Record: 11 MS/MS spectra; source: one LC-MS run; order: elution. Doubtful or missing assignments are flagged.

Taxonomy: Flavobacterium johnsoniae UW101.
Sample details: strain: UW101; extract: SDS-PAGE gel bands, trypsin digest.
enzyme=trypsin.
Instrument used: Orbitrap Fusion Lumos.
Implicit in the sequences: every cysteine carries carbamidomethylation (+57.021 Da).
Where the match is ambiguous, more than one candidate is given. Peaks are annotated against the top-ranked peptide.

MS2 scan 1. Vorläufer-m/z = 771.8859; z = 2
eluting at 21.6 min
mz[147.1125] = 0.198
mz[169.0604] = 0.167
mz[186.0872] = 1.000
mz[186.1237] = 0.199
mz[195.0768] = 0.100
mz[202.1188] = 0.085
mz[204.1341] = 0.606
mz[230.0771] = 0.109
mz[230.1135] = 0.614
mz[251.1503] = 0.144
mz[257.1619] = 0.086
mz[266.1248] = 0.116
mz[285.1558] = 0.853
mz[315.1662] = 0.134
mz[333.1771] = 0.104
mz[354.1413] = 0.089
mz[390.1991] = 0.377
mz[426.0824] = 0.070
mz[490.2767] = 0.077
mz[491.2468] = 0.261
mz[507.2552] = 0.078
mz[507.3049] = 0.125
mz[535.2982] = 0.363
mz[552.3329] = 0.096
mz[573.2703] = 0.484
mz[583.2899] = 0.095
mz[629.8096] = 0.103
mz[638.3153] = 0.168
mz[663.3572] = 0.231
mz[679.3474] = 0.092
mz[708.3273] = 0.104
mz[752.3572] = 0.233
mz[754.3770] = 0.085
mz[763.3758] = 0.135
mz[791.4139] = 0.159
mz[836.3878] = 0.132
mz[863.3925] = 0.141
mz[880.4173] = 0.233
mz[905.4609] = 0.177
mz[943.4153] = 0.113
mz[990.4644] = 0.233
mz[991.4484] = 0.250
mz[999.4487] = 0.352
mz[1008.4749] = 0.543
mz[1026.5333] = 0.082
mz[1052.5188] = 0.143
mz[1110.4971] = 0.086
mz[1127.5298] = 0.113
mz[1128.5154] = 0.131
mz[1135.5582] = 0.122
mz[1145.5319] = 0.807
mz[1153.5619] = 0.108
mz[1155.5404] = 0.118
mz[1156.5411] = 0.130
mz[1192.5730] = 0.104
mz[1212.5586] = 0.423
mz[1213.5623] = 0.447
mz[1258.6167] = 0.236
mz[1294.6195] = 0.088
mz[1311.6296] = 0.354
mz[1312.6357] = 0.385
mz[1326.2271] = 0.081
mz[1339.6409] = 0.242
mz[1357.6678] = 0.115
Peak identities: 147.1125 -> y1; 169.0604 -> b2-NH3; 186.0872 -> b2; 186.1237 -> y2-H2O; 204.1341 -> y2; 251.1503 -> int LH; 257.1619 -> a3; 266.1248 -> int HQ; 285.1558 -> b3; 315.1662 -> y3-H2O; 333.1771 -> y3; 390.1991 -> y4; 491.2468 -> y5; 507.3049 -> a5; 535.2982 -> b5; 573.2703 -> y10^2; 629.8096 -> y11^2; 638.3153 -> y6; 663.3572 -> b6; 679.3474 -> y12^2; 752.3572 -> y7; 763.3758 -> prec-NH3^2; 791.4139 -> b7; 863.3925 -> y8-NH3; 880.4173 -> y8; 905.4609 -> b8; 990.4644 -> y9-H2O; 991.4484 -> y9-NH3; 1008.4749 -> y9; 1052.5188 -> b9; 1127.5298 -> y10-H2O; 1128.5154 -> y10-NH3; 1135.5582 -> b10-H2O; 1145.5319 -> y10; 1258.6167 -> y11; 1339.6409 -> b12
Peptide: GQVLHQQNFTGEGK - firm, 99%
Monoisotopic mass: 1541.7587 Da | Error: -0.9 ppm

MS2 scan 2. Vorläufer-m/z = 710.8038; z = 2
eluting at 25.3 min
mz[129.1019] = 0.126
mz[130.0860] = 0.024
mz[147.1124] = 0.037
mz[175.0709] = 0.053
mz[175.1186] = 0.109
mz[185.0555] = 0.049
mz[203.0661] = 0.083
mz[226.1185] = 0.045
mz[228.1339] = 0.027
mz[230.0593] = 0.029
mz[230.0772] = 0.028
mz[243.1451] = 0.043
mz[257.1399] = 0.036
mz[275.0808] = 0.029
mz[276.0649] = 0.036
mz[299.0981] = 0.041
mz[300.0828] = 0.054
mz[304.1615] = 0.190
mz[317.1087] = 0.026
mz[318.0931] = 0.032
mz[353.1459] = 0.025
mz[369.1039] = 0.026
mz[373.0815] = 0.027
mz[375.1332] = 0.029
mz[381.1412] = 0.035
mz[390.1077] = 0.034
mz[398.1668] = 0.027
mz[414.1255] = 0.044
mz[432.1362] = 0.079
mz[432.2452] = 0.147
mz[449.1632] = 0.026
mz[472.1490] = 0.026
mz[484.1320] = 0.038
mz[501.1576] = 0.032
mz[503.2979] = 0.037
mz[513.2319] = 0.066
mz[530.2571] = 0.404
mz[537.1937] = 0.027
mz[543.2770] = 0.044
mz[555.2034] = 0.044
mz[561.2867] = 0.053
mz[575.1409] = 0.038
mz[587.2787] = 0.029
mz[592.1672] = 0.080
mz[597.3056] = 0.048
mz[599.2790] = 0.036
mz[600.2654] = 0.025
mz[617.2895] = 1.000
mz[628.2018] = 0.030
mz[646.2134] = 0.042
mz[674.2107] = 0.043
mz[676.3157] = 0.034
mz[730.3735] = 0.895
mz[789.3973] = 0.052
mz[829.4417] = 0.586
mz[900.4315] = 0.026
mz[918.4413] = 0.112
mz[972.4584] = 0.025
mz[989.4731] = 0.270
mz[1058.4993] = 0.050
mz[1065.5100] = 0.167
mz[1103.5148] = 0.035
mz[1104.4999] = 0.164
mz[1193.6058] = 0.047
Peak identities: 175.0709 -> a2; 175.1186 -> y1; 185.0555 -> b2-H2O; 203.0661 -> b2; 230.0772 -> int NN[Deamidated]; 276.0649 -> int N[Deamidated]C; 299.0981 -> b3-H2O; 300.0828 -> b3-NH3; 304.1615 -> y2; 317.1087 -> b3; 375.1332 -> int N[Deamidated]CV; 390.1077 -> int NN[Deamidated]C; 414.1255 -> b4-H2O; 432.1362 -> b4; 513.2319 -> y4-NH3; 530.2571 -> y4; 575.1409 -> b5-NH3; 592.1672 -> b5; 599.2790 -> y5-H2O; 600.2654 -> y5-NH3; 617.2895 -> y5; 674.2107 -> b6-NH3; 730.3735 -> y6; 829.4417 -> y7; 989.4731 -> y8; 1104.4999 -> y9
Peptide: DSNN[Deamidated]CVISPEER - good, 95%
Monoisotopic mass: 1419.5936 Da | Error: -0.4 ppm

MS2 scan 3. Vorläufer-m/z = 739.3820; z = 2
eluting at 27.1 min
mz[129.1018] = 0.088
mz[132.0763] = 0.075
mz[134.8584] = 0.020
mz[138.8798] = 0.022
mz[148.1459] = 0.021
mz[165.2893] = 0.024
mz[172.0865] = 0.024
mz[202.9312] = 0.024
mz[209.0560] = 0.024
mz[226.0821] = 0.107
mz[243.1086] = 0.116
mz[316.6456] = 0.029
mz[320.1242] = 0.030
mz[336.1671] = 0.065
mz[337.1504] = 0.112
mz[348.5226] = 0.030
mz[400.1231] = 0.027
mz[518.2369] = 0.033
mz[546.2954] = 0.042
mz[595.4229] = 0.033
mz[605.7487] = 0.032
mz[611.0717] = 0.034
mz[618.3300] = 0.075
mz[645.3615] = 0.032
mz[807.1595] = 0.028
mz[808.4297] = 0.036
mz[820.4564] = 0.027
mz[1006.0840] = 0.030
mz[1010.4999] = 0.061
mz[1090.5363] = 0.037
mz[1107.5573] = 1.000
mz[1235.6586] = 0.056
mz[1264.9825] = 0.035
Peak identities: 226.0821 -> b2-NH3; 243.1086 -> b2; 546.2954 -> y5; 618.3300 -> y10^2; 645.3615 -> y6; 808.4297 -> y7; 1010.4999 -> y8; 1090.5363 -> y9-NH3; 1107.5573 -> y9; 1235.6586 -> y10
Peptide: NQKPW[Oxidation]YVNIGSR - fair, 75%; alternatively none of these - speculative, 25%

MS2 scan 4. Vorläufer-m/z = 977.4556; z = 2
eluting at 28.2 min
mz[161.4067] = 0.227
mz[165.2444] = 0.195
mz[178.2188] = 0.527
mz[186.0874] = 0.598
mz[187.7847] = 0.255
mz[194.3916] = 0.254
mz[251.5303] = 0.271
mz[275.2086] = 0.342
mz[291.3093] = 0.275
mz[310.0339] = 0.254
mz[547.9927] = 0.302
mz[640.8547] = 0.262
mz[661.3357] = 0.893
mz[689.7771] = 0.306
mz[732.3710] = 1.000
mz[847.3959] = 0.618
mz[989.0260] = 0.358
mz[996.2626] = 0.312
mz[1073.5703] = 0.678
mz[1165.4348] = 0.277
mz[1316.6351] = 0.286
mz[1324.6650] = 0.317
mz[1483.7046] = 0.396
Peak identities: none
Peptide: unknown

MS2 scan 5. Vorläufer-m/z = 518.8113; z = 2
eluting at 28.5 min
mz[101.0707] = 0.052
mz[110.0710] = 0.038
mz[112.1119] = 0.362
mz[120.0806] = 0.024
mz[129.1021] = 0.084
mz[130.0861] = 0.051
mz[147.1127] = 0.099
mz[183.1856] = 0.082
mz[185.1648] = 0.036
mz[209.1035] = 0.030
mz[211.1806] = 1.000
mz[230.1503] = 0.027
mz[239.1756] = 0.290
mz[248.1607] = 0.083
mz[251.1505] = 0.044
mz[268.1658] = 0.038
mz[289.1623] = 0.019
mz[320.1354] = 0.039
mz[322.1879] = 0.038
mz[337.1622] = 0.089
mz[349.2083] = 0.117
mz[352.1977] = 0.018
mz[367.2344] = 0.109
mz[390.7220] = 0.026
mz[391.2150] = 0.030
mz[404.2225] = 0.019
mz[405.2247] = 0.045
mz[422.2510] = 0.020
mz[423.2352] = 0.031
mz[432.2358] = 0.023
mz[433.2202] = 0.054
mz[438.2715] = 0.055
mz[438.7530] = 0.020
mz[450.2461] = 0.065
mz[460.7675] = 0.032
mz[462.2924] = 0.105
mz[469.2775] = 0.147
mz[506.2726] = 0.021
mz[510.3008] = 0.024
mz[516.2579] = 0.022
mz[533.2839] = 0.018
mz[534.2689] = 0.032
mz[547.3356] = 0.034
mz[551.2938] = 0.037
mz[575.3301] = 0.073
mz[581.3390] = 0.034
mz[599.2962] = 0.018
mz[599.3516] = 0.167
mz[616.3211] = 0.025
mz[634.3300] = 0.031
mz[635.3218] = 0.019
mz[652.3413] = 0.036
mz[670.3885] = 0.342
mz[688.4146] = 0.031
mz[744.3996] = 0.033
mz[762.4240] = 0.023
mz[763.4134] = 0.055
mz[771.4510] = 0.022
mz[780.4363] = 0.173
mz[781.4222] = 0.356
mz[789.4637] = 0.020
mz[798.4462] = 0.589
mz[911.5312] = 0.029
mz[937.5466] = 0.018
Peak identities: 101.0707 -> imm(Q); 110.0710 -> imm(H); 129.1021 -> y1-H2O; 130.0861 -> y1-NH3; 147.1127 -> y1; 209.1035 -> int AH; 211.1806 -> a2; 230.1503 -> y2-H2O; 239.1756 -> b2; 248.1607 -> y2; 251.1505 -> int HL; 322.1879 -> int AHL; 337.1622 -> int QAH; 349.2083 -> y3; 352.1977 -> int HLT; 367.2344 -> b3; 390.7220 -> y7-H2O^2; 391.2150 -> y7-NH3^2; 423.2352 -> int AHLT; 438.2715 -> b4; 450.2461 -> int LQAH; 462.2924 -> y4; 510.3008 -> prec-NH3^2; 547.3356 -> a5; 575.3301 -> b5; 581.3390 -> y5-H2O; 599.3516 -> y5; 670.3885 -> y6; 688.4146 -> b6; 771.4510 -> b7-H2O; 780.4363 -> y7-H2O; 781.4222 -> y7-NH3; 789.4637 -> b7; 798.4462 -> y7; 911.5312 -> y8
Peptide: [Delta:H(2)C(2)]-VLQAHLTTK - speculative, 30%; alternatively none of these - fair, 70%

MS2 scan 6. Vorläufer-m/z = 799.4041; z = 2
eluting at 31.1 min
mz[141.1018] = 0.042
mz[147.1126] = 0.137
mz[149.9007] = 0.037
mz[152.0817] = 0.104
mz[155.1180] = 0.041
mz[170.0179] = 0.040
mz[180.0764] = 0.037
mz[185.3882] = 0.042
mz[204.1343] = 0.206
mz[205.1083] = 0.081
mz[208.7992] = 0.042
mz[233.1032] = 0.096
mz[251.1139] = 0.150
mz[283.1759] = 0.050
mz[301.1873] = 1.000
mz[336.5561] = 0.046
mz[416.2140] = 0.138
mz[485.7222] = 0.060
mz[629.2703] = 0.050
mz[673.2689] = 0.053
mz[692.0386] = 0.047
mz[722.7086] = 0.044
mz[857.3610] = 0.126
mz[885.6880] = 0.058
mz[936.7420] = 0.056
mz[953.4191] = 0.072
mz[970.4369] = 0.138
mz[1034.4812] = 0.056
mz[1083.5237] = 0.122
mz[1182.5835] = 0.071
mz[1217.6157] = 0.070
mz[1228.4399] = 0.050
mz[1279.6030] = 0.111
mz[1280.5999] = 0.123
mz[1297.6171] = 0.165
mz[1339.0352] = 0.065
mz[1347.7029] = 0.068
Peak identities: 147.1126 -> y1; 152.0817 -> a1; 180.0764 -> b1; 204.1343 -> y2; 233.1032 -> b2-H2O; 251.1139 -> b2; 283.1759 -> y3-H2O; 301.1873 -> y3; 416.2140 -> y4; 485.7222 -> b8^2; 629.2703 -> b5; 857.3610 -> b7; 953.4191 -> b8-NH3; 970.4369 -> b8; 1083.5237 -> b9; 1182.5835 -> b10; 1279.6030 -> b11-H2O; 1280.5999 -> b11-NH3; 1297.6171 -> b11
Peptide: [Acetyl]-HASYQNNLLVDPGK - fair, 70%; alternatively none of these - speculative, 30%

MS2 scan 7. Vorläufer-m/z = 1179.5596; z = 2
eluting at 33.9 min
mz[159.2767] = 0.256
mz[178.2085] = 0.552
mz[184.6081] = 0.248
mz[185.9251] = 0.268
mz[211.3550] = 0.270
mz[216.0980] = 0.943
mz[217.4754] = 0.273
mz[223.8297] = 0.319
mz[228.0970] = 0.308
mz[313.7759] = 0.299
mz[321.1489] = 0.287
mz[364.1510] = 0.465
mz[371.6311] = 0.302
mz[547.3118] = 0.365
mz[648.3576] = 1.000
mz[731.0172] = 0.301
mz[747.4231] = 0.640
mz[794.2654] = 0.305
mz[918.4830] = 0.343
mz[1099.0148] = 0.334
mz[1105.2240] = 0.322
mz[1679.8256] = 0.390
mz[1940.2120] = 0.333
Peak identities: 216.0980 -> b2; 364.1510 -> int TFD; 547.3118 -> y5; 648.3576 -> y6; 747.4231 -> y7; 1679.8256 -> y17
Peptide: SQTFDVSQGNSDSSAVVTASEIK picked at isotope +1 - tentative, 60%; alternatively none of these - tentative, 40%

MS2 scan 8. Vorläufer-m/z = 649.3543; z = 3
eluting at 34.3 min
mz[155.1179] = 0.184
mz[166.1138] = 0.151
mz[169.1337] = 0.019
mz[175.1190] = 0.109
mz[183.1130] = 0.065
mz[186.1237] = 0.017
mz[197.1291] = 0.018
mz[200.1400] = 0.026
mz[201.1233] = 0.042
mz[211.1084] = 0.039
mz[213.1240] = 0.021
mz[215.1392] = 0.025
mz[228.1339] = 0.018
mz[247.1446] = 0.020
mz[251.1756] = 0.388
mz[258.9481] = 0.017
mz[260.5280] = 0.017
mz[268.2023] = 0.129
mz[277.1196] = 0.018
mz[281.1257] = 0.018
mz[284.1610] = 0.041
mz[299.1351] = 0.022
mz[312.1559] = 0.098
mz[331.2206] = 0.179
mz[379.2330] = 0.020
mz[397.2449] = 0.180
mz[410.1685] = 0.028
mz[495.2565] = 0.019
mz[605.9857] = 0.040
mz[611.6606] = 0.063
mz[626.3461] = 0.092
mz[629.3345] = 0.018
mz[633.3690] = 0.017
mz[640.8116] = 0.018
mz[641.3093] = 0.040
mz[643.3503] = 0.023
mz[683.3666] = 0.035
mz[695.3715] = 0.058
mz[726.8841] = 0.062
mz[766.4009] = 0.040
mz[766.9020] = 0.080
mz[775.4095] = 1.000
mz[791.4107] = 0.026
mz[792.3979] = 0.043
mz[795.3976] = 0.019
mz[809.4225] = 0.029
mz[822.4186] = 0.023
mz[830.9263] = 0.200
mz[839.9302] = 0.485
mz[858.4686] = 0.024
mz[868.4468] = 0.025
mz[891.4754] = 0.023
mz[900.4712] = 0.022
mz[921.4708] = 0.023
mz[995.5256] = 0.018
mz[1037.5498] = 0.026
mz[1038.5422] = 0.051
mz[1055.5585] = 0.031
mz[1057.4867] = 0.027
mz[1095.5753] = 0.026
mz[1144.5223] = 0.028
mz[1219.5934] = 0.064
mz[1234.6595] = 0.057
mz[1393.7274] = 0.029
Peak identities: 166.1138 -> y2^2; 169.1337 -> int PV-CO; 175.1190 -> y1; 183.1130 -> int SL-H2O; 197.1291 -> int PV; 201.1233 -> int SL; 247.1446 -> int VF; 251.1756 -> b2-NH3; 268.2023 -> b2; 281.1257 -> int PSN-H2O; 299.1351 -> int PSN; 331.2206 -> y2; 379.2330 -> b3-H2O; 397.2449 -> b3; 495.2565 -> int PSNPV; 626.3461 -> y10^2; 629.3345 -> y5-NH3; 643.3503 -> prec-H2O^3; 683.3666 -> y11^2; 695.3715 -> b6; 726.8841 -> y12^2; 766.4009 -> y13-H2O^2; 766.9020 -> y13-NH3^2; 775.4095 -> y13^2; 791.4107 -> y6-H2O; 792.3979 -> y6-NH3; 809.4225 -> y6; 830.9263 -> y14-H2O^2; 839.9302 -> y14^2; 891.4754 -> y7-NH3; 1037.5498 -> y8-H2O; 1055.5585 -> y8; 1234.6595 -> y10-NH3
Peptide: [Delta:H(2)C(2)]-LKEPSNPVFVYSLDRR - good, 85%; alternatively none of these - speculative, 15%
Monoisotopic mass: 1945.0421 Da | Error: -0.6 ppm

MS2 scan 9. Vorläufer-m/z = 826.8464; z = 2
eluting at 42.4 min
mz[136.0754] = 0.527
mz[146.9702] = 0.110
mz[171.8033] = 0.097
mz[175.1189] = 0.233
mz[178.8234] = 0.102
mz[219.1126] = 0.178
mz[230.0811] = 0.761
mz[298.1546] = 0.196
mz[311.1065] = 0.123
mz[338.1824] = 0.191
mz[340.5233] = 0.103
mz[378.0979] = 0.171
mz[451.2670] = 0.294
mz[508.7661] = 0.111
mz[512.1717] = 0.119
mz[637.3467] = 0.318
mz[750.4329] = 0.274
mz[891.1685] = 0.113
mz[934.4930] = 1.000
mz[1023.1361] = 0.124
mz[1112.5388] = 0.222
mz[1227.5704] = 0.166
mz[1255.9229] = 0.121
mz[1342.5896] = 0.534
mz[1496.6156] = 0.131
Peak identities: 136.0754 -> imm(Y); 175.1189 -> y1; 311.1065 -> b2; 338.1824 -> y2; 378.0979 -> int M[Oxidation]DD; 451.2670 -> y3; 637.3467 -> y4; 750.4329 -> y5; 1112.5388 -> y7; 1227.5704 -> y8; 1342.5896 -> y9
Peptide: YM[Oxidation]DDCW[Oxidation]LWLYR - good, 90%
Monoisotopic mass: 1651.6799 Da | Error: -1.0 ppm

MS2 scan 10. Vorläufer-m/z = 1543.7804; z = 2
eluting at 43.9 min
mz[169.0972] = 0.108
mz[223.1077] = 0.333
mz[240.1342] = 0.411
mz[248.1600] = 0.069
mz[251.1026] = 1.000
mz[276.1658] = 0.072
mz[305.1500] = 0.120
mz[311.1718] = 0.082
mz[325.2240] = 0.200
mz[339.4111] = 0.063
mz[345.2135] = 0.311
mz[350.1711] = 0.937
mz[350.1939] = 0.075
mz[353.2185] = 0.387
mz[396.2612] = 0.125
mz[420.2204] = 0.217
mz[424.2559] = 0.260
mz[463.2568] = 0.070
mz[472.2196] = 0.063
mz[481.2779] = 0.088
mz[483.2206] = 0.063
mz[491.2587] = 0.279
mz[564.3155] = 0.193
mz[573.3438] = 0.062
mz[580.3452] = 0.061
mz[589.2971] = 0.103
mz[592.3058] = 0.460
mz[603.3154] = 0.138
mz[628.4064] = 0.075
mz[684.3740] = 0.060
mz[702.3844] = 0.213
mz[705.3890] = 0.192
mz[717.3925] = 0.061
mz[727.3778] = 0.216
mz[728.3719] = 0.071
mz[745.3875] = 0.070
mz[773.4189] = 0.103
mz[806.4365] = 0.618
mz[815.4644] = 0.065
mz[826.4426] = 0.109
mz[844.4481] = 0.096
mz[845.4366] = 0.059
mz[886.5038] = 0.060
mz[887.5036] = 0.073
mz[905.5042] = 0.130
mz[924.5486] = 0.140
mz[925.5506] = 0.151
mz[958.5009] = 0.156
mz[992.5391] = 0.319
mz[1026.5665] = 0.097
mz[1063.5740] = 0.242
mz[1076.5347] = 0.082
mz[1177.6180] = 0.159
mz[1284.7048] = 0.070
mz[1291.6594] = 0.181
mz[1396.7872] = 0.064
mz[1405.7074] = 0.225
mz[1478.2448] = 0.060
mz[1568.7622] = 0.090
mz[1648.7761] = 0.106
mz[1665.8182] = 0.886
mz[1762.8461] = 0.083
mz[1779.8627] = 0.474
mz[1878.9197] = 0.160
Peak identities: 169.0972 -> int PA; 223.1077 -> a2; 240.1342 -> int PAA; 251.1026 -> b2; 276.1658 -> y2; 311.1718 -> int VNP; 350.1711 -> b3; 353.2185 -> int IPAA; 420.2204 -> y4; 424.2559 -> int PAALA; 463.2568 -> b4; 481.2779 -> int PAALAG; 491.2587 -> y5; 592.3058 -> y6; 684.3740 -> b7-H2O; 702.3844 -> b7; 705.3890 -> y7; 806.4365 -> y8; 815.4644 -> b8; 886.5038 -> b9; 887.5036 -> b9 isotope; 905.5042 -> y9; 992.5391 -> y10; 1026.5665 -> b11-H2O; 1063.5740 -> y11; 1177.6180 -> y12; 1291.6594 -> y13; 1405.7074 -> y14; 1568.7622 -> y15; 1665.8182 -> y16; 1762.8461 -> y17-NH3; 1779.8627 -> y17; 1878.9197 -> y18
Peptide: SYVIPAALAGTYVNPYNNNASVTLTAGSTR picked at isotope +1 - firm, 99%
Monoisotopic mass: 3084.5516 Da

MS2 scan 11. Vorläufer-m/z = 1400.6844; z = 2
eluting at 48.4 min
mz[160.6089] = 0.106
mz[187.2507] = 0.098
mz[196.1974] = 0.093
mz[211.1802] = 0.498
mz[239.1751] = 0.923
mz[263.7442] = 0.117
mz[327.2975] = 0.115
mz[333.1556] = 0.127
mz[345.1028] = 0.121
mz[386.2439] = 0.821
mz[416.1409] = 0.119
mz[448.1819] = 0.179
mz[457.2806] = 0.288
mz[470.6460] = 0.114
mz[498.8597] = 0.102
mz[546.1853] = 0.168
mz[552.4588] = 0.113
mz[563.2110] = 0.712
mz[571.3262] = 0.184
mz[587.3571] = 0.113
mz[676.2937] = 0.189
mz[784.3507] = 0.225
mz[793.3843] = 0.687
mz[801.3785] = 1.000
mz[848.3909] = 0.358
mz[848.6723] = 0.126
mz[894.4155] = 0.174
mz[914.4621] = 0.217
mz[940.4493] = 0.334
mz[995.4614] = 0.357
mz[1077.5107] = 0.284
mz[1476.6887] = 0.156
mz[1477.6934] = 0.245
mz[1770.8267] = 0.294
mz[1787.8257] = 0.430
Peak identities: 211.1802 -> a2; 239.1751 -> b2; 333.1556 -> int FAN; 345.1028 -> int NDD; 386.2439 -> b3; 416.1409 -> int ANDD; 448.1819 -> int FAND; 457.2806 -> b4; 571.3262 -> b5; 784.3507 -> b7-NH3; 793.3843 -> y7; 801.3785 -> b7; 894.4155 -> y16^2; 914.4621 -> b8; 940.4493 -> y8; 1077.5107 -> y9; 1476.6887 -> y13; 1477.6934 -> y13 isotope; 1787.8257 -> y16
Peptide: [Delta:H(2)C(2)]-LVFANDDLVPVDAVNDHFPYNQGSK - tentative, 40%; alternatively none of these - tentative, 60%